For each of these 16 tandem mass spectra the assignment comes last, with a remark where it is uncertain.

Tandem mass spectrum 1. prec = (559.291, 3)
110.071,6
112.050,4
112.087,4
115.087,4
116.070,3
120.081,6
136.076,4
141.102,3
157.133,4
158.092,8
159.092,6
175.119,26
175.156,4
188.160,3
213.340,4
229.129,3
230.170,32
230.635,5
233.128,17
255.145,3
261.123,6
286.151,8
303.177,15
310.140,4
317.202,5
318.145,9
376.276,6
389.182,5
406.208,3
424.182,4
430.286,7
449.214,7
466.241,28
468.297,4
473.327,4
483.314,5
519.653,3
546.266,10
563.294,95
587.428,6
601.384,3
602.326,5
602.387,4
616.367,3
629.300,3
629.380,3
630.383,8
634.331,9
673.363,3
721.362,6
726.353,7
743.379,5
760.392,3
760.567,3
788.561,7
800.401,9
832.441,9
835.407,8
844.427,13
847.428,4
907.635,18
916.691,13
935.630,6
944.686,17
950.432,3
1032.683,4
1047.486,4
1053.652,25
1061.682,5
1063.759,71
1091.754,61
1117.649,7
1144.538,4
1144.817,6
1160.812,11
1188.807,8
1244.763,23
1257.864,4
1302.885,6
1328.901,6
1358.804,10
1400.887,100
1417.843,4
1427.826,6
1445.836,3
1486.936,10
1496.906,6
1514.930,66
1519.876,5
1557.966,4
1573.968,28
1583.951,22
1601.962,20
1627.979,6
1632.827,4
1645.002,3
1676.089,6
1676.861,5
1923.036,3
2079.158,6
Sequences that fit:
  (tmt)-SIWTDTPADRER, probable
Mods: a TMT 6/10/11-plex tag on the N-terminus
Backbone bonds with an ion: 7 of 11
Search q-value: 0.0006
Neutral mass: 1674.851 Da
Matched peaks:
m/z 112.087: Imm-R-NH3
m/z 158.092: y1-NH3
m/z 159.092: Imm-W
m/z 175.119: y1
m/z 230.170: cleaved tag
m/z 230.635: y3^2
m/z 286.151: y2-H2O
m/z 317.202: b1
m/z 430.286: b2
m/z 616.367: b3
m/z 629.300: y5-NH3
m/z 726.353: y6-NH3
m/z 743.379: y6
m/z 832.441: b5
m/z 844.427: y7

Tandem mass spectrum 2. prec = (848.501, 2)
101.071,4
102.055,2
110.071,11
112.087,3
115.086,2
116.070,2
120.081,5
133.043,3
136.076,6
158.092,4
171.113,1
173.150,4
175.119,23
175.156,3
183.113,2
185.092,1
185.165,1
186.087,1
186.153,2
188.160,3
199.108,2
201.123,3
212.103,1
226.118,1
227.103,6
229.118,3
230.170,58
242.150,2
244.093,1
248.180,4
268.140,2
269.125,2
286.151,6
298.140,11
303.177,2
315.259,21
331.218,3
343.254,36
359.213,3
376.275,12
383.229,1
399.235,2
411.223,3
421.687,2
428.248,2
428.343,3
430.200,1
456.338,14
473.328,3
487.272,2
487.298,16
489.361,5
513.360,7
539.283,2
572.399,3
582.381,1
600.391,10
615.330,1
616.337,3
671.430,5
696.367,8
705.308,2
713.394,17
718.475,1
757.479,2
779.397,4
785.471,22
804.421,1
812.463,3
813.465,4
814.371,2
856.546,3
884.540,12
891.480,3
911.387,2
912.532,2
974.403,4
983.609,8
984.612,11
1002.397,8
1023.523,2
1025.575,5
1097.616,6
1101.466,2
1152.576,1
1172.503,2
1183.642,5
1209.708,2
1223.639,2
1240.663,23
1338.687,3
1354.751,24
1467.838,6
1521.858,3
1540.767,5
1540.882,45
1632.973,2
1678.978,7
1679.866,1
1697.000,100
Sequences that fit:
  (tmt)-LLGSANVVPEALQR, secure
Mods: a TMT 6/10/11-plex tag on the N-terminus
Backbone bonds with an ion: 12 of 13
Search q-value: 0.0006
Neutral mass: 1694.987 Da
Matched peaks:
m/z 101.071: Imm-Q
m/z 102.055: Imm-E
m/z 112.087: Imm-R-NH3
m/z 158.092: y1-NH3
m/z 175.119: y1
m/z 230.170: cleaved tag
m/z 286.151: y2-NH3
m/z 298.140: int(PEA)
m/z 303.177: y2
m/z 315.259: a1
m/z 343.254: b1
m/z 399.235: y3-NH3
m/z 411.223: int(PEAL)
m/z 428.343: a2
m/z 456.338: b2
m/z 487.298: y4
m/z 513.360: b3
m/z 539.283: int(PEALQ)
m/z 572.399: a4
m/z 582.381: b4-H2O
m/z 600.391: b4
m/z 616.337: y5
m/z 671.430: b5
m/z 696.367: y6-NH3
m/z 713.394: y6
m/z 757.479: a6
m/z 785.471: b6
m/z 812.463: y7
m/z 856.546: a7
m/z 884.540: b7
m/z 983.609: b8
m/z 1025.575: y9
m/z 1183.642: y11
m/z 1209.708: b10
m/z 1223.639: y12-NH3
m/z 1240.663: y12

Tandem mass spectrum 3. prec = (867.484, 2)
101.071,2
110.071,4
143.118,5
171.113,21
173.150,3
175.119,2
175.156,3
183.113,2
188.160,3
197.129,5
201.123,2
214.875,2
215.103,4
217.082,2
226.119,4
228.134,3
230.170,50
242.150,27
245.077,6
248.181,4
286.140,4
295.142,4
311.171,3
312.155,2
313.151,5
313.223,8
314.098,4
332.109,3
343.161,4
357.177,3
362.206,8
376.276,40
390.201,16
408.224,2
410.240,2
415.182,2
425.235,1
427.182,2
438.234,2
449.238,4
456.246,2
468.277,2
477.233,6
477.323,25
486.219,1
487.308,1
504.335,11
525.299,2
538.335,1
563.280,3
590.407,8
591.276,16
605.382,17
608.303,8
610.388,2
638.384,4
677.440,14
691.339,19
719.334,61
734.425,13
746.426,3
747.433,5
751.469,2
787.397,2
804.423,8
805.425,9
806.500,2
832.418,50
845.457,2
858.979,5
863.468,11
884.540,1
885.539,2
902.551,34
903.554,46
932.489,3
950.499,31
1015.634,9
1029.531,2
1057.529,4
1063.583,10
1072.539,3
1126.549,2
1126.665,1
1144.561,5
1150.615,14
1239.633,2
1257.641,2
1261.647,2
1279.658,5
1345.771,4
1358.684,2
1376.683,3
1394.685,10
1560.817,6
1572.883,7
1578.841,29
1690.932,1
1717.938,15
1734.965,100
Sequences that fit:
  (tmt)-C(cam)SNQLPQSITK(tmt), secure
Mods: a TMT 6/10/11-plex tag on the N-terminus, carbamidomethylation on C1 and a TMT 6/10/11-plex tag on K11
Backbone bonds with an ion: 9 of 10
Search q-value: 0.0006
Neutral mass: 1732.953 Da
Matched peaks:
m/z 101.071: Imm-Q
m/z 230.170: cleaved tag
m/z 295.142: int(PQS-H2O)
m/z 313.151: int(PQS)
m/z 362.206: a1
m/z 376.276: y1
m/z 390.201: b1
m/z 449.238: a2
m/z 477.233: b2
m/z 477.323: y2
m/z 563.280: a3
m/z 590.407: y3
m/z 591.276: b3
m/z 677.440: y4
m/z 691.339: a4
m/z 719.334: b4
m/z 804.423: a5
m/z 832.418: b5
m/z 884.540: y6-H2O
m/z 902.551: y6
m/z 1015.634: y7
m/z 1029.531: a7
m/z 1057.529: b7
m/z 1126.549: b8-H2O
m/z 1126.665: y8-NH3
m/z 1144.561: b8
m/z 1239.633: b9-H2O
m/z 1257.641: b9
m/z 1358.684: b10

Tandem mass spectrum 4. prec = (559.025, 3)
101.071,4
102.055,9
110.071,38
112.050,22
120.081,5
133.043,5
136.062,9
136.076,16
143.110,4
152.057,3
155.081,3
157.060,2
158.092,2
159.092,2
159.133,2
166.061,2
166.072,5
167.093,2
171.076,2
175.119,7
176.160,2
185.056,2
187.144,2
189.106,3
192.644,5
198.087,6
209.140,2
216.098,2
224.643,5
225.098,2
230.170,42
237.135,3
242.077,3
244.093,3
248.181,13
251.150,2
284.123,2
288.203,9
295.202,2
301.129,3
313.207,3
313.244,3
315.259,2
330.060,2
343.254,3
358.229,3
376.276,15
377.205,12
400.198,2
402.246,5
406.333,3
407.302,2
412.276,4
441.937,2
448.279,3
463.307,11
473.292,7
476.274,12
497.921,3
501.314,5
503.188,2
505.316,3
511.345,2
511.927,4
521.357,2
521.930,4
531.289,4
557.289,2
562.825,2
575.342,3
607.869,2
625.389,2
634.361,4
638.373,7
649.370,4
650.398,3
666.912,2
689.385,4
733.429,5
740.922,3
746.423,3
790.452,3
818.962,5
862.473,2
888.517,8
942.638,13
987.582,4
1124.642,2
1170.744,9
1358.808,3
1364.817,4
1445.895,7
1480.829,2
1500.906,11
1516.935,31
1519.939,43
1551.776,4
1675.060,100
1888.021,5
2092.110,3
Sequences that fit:
  (tmt)-LK(tmt)LEVEEK(tmt), probable
Mods: a TMT 6/10/11-plex tag on the N-terminus, a TMT 6/10/11-plex tag on K2 and a TMT 6/10/11-plex tag on K8
Backbone bonds with an ion: 6 of 7
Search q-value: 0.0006
Neutral mass: 1674.053 Da
Matched peaks:
m/z 102.055: Imm-E
m/z 230.170: cleaved tag
m/z 315.259: a1
m/z 343.254: b1
m/z 376.276: y1
m/z 407.302: b3^2
m/z 463.307: b4-NH3^2
m/z 505.316: y2
m/z 521.357: b5^2
m/z 634.361: y3
m/z 650.398: b7^2
m/z 666.912: y7^2
m/z 733.429: y4
m/z 862.473: y5
m/z 942.638: b4
m/z 1170.744: b6
m/z 1675.060: precursor

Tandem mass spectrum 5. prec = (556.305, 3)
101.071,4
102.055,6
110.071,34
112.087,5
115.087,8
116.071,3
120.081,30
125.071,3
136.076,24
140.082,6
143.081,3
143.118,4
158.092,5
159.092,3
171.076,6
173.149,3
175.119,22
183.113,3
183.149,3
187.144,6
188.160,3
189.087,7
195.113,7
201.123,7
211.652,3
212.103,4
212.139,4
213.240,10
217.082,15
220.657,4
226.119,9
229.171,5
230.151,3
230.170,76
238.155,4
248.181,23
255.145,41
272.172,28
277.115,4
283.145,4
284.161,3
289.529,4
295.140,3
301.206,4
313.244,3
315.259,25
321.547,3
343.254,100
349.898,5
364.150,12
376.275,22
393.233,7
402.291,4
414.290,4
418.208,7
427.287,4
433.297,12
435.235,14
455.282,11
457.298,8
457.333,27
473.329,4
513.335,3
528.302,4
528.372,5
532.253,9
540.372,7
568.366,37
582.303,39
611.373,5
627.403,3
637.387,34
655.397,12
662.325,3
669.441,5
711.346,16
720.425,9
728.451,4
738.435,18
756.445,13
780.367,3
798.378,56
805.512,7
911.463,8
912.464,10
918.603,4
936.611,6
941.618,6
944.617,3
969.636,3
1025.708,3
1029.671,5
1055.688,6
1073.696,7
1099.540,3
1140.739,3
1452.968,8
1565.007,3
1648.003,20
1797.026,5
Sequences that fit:
  (tmt)-IPQSTLSEFYPR, secure
Mods: a TMT 6/10/11-plex tag on the N-terminus
Backbone bonds with an ion: 10 of 11
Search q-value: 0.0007
Neutral mass: 1665.893 Da
Matched peaks:
m/z 101.071: Imm-Q
m/z 102.055: Imm-E
m/z 112.087: Imm-R-NH3
m/z 120.081: Imm-F
m/z 136.076: Imm-Y
m/z 158.092: y1-NH3
m/z 171.076: int(ST-H2O)
m/z 175.119: y1
m/z 183.113: int(LS-H2O)
m/z 189.087: int(ST)
m/z 201.123: int(LS)
m/z 217.082: int(SE)
m/z 226.119: int(PQ)
m/z 230.170: cleaved tag
m/z 255.145: y2-NH3
m/z 272.172: y2
m/z 283.145: y4-NH3^2
m/z 315.259: a1
m/z 343.254: b1
m/z 364.150: int(SEF)
m/z 418.208: y3-NH3
m/z 435.235: y3
m/z 540.372: a3
m/z 568.366: b3
m/z 582.303: y4
m/z 627.403: a4
m/z 637.387: b4-H2O
m/z 655.397: b4
m/z 711.346: y5
m/z 728.451: a5
m/z 738.435: b5-H2O
m/z 756.445: b5
m/z 780.367: y6-H2O
m/z 798.378: y6
m/z 911.463: y7
m/z 1099.540: y9

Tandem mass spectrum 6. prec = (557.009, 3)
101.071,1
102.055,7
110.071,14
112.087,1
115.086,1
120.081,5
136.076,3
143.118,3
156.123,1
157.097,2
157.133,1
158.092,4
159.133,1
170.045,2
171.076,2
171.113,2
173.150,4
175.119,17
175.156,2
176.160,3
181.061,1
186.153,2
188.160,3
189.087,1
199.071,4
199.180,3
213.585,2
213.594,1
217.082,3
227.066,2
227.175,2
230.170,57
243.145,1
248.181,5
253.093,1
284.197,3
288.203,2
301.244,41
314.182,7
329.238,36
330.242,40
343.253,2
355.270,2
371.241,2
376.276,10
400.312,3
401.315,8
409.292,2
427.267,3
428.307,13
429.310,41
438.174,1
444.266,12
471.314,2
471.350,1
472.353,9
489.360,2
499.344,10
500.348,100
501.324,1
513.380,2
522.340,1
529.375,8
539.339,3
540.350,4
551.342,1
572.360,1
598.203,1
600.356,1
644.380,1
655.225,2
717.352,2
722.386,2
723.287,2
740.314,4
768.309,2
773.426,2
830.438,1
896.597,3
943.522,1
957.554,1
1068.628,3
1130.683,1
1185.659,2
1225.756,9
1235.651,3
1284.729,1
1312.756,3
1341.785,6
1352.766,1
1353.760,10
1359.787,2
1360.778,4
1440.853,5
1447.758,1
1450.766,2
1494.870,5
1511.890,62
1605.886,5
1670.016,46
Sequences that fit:
  (tmt)-VDLSEK(tmt)YK(tmt), secure
Mods: a TMT 6/10/11-plex tag on the N-terminus, a TMT 6/10/11-plex tag on K6 and a TMT 6/10/11-plex tag on K8
Backbone bonds with an ion: 6 of 7
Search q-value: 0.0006
Neutral mass: 1668.005 Da
Matched peaks:
m/z 102.055: Imm-E
m/z 136.076: Imm-Y
m/z 230.170: cleaved tag
m/z 301.244: a1
m/z 329.238: b1
m/z 376.276: y1
m/z 444.266: b2
m/z 539.339: y2
m/z 644.380: b4
m/z 773.426: b5
m/z 896.597: y3
m/z 1130.683: b6
m/z 1225.756: y6

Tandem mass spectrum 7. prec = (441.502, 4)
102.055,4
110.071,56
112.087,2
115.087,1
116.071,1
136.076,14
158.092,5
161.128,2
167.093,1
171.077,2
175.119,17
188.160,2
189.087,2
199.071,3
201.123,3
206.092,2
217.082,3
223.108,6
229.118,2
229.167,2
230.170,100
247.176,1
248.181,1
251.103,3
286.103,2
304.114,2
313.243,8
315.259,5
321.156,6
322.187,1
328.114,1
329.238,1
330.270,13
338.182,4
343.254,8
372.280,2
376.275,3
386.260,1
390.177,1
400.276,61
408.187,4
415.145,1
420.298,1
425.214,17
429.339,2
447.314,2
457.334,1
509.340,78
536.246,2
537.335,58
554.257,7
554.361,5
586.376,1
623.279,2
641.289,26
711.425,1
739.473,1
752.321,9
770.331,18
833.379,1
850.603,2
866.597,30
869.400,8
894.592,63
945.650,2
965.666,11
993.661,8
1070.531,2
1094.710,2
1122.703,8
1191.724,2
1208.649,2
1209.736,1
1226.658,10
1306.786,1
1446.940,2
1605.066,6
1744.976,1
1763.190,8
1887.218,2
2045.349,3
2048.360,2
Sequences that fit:
  (tmt)-IGHK(tmt)VESESYR, secure
Mods: a TMT 6/10/11-plex tag on the N-terminus and a TMT 6/10/11-plex tag on K4
Backbone bonds with an ion: 10 of 10
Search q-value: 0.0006
Neutral mass: 1761.979 Da
Matched peaks:
m/z 102.055: Imm-E
m/z 110.071: Imm-H
m/z 112.087: Imm-R-NH3
m/z 136.076: Imm-Y
m/z 158.092: y1-NH3
m/z 175.119: y1
m/z 189.087: int(ES-CO)
m/z 199.071: int(ES-H2O)
m/z 201.123: int(VE-CO)
m/z 217.082: int(ES)
m/z 223.108: int(SY-CO)
m/z 229.118: int(VE)
m/z 230.170: cleaved tag
m/z 251.103: int(SY)
m/z 286.103: int(SES-H2O)
m/z 304.114: int(SES)
m/z 315.259: a1
m/z 321.156: y2-NH3
m/z 338.182: y2
m/z 343.254: b1
m/z 372.280: a2
m/z 400.276: b2
m/z 408.187: y3-NH3
m/z 425.214: y3
m/z 429.339: int(K(tmt)V-CO)
m/z 457.334: int(K(tmt)V)
m/z 509.340: a3
m/z 536.246: y4-H2O
m/z 537.335: b3
m/z 554.257: y4
m/z 586.376: int(K(tmt)VE)
m/z 623.279: y5-H2O
m/z 641.289: y5
m/z 752.321: y6-H2O
m/z 770.331: y6
m/z 866.597: a4
m/z 869.400: y7
m/z 894.592: b4
m/z 965.666: a5
m/z 993.661: b5
m/z 1094.710: a6
m/z 1122.703: b6
m/z 1191.724: b7-H2O
m/z 1208.649: y8-H2O
m/z 1209.736: b7
m/z 1226.658: y8

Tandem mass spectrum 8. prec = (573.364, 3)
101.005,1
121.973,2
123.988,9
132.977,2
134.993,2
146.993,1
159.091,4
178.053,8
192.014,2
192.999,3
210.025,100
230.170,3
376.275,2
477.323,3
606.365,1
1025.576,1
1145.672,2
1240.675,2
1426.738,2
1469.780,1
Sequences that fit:
  (tmt)-NK(tmt)EALVSAAK(tmt), uncertain
Neutral mass: 1717.070 Da
Matched peaks:
m/z 230.170: cleaved tag
m/z 376.275: y1

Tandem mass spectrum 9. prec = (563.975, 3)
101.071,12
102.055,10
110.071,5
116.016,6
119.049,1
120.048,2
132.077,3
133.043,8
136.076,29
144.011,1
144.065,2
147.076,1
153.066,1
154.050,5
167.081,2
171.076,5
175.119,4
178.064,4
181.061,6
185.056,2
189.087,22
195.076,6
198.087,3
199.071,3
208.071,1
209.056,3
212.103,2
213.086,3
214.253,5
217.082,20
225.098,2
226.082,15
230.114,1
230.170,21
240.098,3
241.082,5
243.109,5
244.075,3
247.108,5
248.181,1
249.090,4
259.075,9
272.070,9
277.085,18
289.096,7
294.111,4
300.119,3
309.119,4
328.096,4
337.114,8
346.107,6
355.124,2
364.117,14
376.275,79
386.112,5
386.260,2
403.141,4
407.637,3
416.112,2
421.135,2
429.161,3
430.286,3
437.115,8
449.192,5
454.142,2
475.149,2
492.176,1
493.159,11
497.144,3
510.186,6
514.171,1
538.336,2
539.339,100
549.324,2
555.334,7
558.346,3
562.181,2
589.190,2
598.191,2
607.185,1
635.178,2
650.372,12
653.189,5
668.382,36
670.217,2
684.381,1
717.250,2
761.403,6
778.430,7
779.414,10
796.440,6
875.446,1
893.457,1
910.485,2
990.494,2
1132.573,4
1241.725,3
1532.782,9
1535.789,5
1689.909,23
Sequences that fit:
  (tmt)-TVQPNK(tmt)DNC(cam)R, favoured
Neutral mass: 1688.903 Da
Matched peaks:
m/z 101.071: Imm-Q
m/z 133.043: Imm-C(cam)
m/z 175.119: y1
m/z 225.098: y3^2
m/z 230.170: cleaved tag
m/z 430.286: b2
m/z 449.192: y3
m/z 555.334: b6-NH3^2
m/z 558.346: b3
m/z 1132.573: y7
m/z 1241.725: b7
m/z 1689.909: precursor

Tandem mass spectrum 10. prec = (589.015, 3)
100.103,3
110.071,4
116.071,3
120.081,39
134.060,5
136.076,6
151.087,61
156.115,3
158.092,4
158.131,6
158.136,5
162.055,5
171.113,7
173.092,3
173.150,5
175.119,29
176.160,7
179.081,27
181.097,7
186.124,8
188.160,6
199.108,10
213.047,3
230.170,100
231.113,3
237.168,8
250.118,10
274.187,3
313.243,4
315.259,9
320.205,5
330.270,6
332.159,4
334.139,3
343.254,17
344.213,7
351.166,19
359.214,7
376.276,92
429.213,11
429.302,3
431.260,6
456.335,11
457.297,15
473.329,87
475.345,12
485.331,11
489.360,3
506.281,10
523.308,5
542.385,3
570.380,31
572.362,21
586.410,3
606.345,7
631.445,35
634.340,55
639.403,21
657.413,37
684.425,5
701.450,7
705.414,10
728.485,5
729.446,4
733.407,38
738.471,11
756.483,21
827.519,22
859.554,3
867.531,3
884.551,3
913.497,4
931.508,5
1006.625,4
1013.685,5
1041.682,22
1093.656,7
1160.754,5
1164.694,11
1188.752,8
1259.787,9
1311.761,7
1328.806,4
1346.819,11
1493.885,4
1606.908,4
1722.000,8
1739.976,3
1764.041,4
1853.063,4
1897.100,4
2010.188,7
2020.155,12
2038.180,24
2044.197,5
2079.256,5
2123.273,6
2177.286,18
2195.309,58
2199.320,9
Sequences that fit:
  (tmt)-EFQVPTFTIPK(tmt), secure
Mods: a TMT 6/10/11-plex tag on the N-terminus and a TMT 6/10/11-plex tag on K11
Backbone bonds with an ion: 8 of 10
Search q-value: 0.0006
Neutral mass: 1764.023 Da
Matched peaks:
m/z 120.081: Imm-F
m/z 230.170: cleaved tag
m/z 237.168: y2^2
m/z 359.214: b1
m/z 376.276: y1
m/z 473.329: y2
m/z 506.281: b2
m/z 586.410: y3
m/z 606.345: a3
m/z 634.340: b3
m/z 705.414: a4
m/z 733.407: b4
m/z 913.497: b6-H2O
m/z 931.508: b6

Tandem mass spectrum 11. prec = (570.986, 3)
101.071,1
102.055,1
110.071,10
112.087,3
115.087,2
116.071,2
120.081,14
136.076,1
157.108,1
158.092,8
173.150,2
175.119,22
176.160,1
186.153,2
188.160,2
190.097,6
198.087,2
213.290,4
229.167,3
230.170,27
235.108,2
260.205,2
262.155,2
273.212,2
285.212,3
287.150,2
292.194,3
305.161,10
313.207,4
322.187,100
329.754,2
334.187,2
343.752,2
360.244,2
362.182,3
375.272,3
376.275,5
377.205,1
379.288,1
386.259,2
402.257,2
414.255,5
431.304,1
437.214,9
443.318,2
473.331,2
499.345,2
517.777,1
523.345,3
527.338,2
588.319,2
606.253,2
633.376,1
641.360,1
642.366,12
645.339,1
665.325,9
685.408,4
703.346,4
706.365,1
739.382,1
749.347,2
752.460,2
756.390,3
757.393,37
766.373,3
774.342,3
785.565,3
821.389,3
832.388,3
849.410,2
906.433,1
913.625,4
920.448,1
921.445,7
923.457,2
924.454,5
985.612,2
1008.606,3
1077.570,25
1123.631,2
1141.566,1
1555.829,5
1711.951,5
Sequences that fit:
  (tmt)-ATADDELSFK(tmt)R, probable
Mods: a TMT 6/10/11-plex tag on the N-terminus and a TMT 6/10/11-plex tag on K10
Backbone bonds with an ion: 5 of 10
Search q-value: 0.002
Neutral mass: 1709.936 Da
Matched peaks:
m/z 102.055: Imm-E
m/z 112.087: Imm-R-NH3
m/z 120.081: Imm-F
m/z 157.108: y1-H2O
m/z 158.092: y1-NH3
m/z 175.119: y1
m/z 230.170: cleaved tag
m/z 273.212: a1
m/z 402.257: b2
m/z 588.319: b4
m/z 703.346: b5
m/z 832.388: b6
m/z 1008.606: y6
m/z 1123.631: y7

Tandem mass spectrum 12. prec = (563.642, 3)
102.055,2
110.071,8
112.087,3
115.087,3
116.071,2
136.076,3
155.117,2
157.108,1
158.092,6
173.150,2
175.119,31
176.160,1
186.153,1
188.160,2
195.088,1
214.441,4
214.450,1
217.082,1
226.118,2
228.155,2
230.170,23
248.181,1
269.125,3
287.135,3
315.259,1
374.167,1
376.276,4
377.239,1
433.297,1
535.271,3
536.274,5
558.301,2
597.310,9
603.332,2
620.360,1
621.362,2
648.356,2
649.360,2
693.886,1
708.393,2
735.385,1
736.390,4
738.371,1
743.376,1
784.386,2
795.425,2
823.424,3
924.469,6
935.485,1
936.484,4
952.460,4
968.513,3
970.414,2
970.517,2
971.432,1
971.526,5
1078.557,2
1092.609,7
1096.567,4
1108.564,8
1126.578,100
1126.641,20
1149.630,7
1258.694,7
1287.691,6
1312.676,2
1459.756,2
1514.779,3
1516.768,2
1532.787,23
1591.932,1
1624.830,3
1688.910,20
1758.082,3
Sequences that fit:
  (tmt)-FNEK(tmt)DGHVER, probable
Mods: a TMT 6/10/11-plex tag on the N-terminus and a TMT 6/10/11-plex tag on K4
Backbone bonds with an ion: 4 of 9
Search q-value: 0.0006
Neutral mass: 1687.904 Da
Matched peaks:
m/z 102.055: Imm-E
m/z 110.071: Imm-H
m/z 112.087: Imm-R-NH3
m/z 157.108: y1-H2O
m/z 158.092: y1-NH3
m/z 175.119: y1
m/z 230.170: cleaved tag
m/z 287.135: y2-NH3
m/z 377.239: b1
m/z 597.310: y5
m/z 1092.609: b5
m/z 1149.630: b6
m/z 1312.676: y9
m/z 1688.910: precursor

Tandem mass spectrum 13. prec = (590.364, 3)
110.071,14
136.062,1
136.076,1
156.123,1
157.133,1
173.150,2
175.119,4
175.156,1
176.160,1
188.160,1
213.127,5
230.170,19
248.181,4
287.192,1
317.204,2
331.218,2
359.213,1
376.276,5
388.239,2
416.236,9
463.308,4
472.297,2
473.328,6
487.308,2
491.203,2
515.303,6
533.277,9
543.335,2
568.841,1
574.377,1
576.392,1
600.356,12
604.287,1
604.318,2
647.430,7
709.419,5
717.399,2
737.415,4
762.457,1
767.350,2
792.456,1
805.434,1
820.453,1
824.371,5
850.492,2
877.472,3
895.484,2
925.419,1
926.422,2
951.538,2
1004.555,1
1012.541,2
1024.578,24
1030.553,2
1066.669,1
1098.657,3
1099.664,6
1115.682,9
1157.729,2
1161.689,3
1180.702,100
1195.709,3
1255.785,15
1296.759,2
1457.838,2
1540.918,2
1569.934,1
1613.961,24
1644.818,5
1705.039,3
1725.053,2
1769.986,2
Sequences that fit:
  (tmt)-GEVPPK(tmt)ETPK(tmt), probable
Mods: a TMT 6/10/11-plex tag on the N-terminus, a TMT 6/10/11-plex tag on K6 and a TMT 6/10/11-plex tag on K10
Backbone bonds with an ion: 8 of 9
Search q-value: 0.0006
Neutral mass: 1768.070 Da
Matched peaks:
m/z 230.170: cleaved tag
m/z 287.192: b1
m/z 376.276: y1
m/z 388.239: a2
m/z 416.236: b2
m/z 473.328: y2
m/z 487.308: a3
m/z 515.303: b3
m/z 574.377: y3
m/z 1066.669: b6
m/z 1157.729: y6
m/z 1195.709: b7
m/z 1296.759: b8

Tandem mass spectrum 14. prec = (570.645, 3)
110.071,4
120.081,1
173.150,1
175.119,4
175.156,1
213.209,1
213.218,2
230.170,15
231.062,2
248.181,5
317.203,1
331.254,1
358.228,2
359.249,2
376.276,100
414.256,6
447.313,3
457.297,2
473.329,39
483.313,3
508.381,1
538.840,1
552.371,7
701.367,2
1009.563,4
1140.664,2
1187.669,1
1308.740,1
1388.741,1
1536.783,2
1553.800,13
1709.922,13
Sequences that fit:
  (tmt)-QVEDEK(tmt)NSFR, probable
Mods: a TMT 6/10/11-plex tag on the N-terminus and a TMT 6/10/11-plex tag on K6
Backbone bonds with an ion: 6 of 9
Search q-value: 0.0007
Neutral mass: 1708.913 Da
Matched peaks:
m/z 120.081: Imm-F
m/z 175.119: y1
m/z 230.170: cleaved tag
m/z 358.228: b1
m/z 457.297: b2
m/z 701.367: b4
m/z 1009.563: y6
m/z 1187.669: b6
m/z 1388.741: b8
m/z 1709.922: precursor

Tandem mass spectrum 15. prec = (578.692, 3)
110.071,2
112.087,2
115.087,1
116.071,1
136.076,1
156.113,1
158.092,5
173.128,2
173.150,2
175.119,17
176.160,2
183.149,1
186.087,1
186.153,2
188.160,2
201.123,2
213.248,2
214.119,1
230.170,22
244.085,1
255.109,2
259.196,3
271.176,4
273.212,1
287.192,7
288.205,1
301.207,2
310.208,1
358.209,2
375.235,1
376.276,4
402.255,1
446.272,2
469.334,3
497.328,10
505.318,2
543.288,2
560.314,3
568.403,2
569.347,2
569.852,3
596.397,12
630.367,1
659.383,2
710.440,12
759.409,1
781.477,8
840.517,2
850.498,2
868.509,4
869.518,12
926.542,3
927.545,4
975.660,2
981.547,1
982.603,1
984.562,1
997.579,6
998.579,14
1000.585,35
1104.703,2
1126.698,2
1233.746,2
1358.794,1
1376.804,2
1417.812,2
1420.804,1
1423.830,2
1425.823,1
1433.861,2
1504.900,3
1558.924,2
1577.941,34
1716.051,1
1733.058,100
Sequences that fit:
  (tmt)-ATVEELK(tmt)EK(tmt), probable
Mods: a TMT 6/10/11-plex tag on the N-terminus, a TMT 6/10/11-plex tag on K7 and a TMT 6/10/11-plex tag on K9
Backbone bonds with an ion: 7 of 8
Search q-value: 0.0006
Neutral mass: 1733.054 Da
Matched peaks:
m/z 230.170: cleaved tag
m/z 273.212: a1
m/z 301.207: b1
m/z 376.276: y1
m/z 402.255: b2
m/z 505.318: y2
m/z 630.367: b4
m/z 759.409: b5
m/z 975.660: y4
m/z 1104.703: y5
m/z 1233.746: y6
m/z 1358.794: b8
m/z 1433.861: y8

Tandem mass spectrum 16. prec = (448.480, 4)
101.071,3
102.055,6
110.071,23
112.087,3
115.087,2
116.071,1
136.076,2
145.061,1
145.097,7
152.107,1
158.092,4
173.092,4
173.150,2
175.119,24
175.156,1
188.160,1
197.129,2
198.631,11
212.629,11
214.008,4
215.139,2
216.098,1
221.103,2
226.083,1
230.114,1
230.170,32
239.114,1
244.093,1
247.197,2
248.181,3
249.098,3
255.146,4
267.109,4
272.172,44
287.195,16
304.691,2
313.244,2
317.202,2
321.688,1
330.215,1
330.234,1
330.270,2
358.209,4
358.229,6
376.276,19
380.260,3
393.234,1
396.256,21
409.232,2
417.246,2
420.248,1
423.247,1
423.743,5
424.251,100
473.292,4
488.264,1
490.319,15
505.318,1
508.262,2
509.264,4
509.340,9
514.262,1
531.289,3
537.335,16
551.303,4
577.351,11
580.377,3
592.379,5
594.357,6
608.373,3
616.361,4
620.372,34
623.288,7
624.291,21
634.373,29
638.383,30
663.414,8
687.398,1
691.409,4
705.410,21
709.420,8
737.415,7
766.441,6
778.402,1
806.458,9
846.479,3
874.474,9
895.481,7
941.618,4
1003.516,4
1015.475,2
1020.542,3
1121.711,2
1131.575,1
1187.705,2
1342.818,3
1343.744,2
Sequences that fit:
  (tmt)-QIHEHEQENELR, probable
Mods: a TMT 6/10/11-plex tag on the N-terminus
Backbone bonds with an ion: 9 of 11
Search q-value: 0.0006
Neutral mass: 1789.891 Da
Matched peaks:
m/z 101.071: Imm-Q
m/z 102.055: Imm-E
m/z 110.071: Imm-H
m/z 112.087: Imm-R-NH3
m/z 158.092: y1-NH3
m/z 175.119: y1
m/z 230.170: cleaved tag
m/z 304.691: b3^2
m/z 330.234: a1
m/z 358.229: b1
m/z 417.246: y3
m/z 514.262: y4-NH3
m/z 531.289: y4
m/z 580.377: a3
m/z 608.373: b3
m/z 709.420: a4
m/z 737.415: b4
m/z 846.479: a5
m/z 874.474: b5
m/z 1003.516: b6
m/z 1131.575: b7

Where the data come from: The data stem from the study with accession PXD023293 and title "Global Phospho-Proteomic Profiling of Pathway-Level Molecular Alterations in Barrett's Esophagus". The sample is from Homo sapiens. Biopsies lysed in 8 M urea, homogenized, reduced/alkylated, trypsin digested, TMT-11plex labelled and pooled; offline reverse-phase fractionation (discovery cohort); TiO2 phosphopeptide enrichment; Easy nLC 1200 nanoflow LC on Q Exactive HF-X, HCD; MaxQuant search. The digest was prepared with trypsin. Mass spectrometer: Q Exactive HF-X. Peaks come from MaxQuant's processed lists, in which most multiply charged fragments are given as 1+.